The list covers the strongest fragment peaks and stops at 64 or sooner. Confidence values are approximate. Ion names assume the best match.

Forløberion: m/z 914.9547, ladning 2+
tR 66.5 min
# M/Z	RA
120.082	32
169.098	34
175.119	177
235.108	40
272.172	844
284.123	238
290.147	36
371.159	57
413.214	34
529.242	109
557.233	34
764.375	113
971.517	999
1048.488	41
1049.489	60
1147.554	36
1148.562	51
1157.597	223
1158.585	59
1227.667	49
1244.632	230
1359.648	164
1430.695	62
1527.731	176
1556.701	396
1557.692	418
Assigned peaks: y1 +R (175.12), y2 +D (290.15), y8 (971.52), y9 +W (1157.60), y10 +S (1244.63), y11 +D (1359.65), y12 +A (1430.70), y13++ +P (764.38), int PA (169.10), int PAD (284.12), int PADS (371.16), int PADSW (557.23)
Shortlist:
1. LGMPADSWPTQELLDR (prob. 99%)
Modified residues: none
Chemical formula: C80H125N21O26S
Error: +6.7 ppm
Share of listed intensity explained: 50%
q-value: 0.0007
Order not shown by the fragments: L1-M3, P9-L14

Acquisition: Taxon: Brucella abortus. Conditions of this sample: strain: 104-M; material: cells. The protease used was trypsin. Source instrument: Q Exactive.